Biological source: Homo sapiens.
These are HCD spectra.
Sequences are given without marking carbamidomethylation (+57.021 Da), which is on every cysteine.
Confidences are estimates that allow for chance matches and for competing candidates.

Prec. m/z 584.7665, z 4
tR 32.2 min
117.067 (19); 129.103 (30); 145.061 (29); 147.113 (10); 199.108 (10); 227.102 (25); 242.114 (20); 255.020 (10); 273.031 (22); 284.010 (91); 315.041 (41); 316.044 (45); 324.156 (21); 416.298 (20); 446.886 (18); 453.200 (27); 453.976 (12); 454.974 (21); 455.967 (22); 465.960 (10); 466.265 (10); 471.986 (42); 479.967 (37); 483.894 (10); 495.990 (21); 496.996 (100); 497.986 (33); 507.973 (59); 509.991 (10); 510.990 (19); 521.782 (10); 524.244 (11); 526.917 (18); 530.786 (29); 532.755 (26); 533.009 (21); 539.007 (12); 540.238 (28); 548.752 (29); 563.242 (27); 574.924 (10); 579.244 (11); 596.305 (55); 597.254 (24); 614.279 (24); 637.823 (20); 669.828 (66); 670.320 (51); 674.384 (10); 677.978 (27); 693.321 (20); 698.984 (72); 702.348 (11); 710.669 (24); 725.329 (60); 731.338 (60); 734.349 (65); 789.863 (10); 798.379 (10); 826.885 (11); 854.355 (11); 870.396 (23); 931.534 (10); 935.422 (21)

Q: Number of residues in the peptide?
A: 20 residues in total.

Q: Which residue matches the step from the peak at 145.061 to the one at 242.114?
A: Measured gap 97.053 versus residue mass 97.053: a match to proline (P).

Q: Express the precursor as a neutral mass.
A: It is 2335.037 Da, since (m/z − 1.00728) × 4 gives that value.

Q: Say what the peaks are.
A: 147.113 is y1 | 416.298 is y3 | 674.384 is y5 | 931.534 is y7 | 466.265 is y7++ | 530.786 is y8++ | 596.305 is y9++ | 669.828 is y10++ | 446.886 is y10+++ | 734.349 is y11++ | 798.379 is y12++ | 826.885 is y13++ | 870.396 is y14++ | 698.984 is y17+++ | 731.338 is y18+++ | 548.752 is y18++++ | 145.061 is b2 | 242.114 is b3 | 597.254 is b6 | 129.103 is y1-H2O | 521.782 is y8-H2O++ | 637.823 is y10-CH4SO++ | 702.348 is y11-CH4SO++ | 789.863 is y12-NH3++ | 579.244 is b6-H2O | 117.067 is a2 | 324.156 is internal PPE | 453.200 is internal PPEE

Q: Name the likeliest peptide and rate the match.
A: SGPPEESGQEM[Oxidation]MEEKEEIRK
Match confidence: 95%
Not ruled out: SGPPEESGQEMM[Oxidation]EEKEEIRK, probability 5%
Localization is not certain.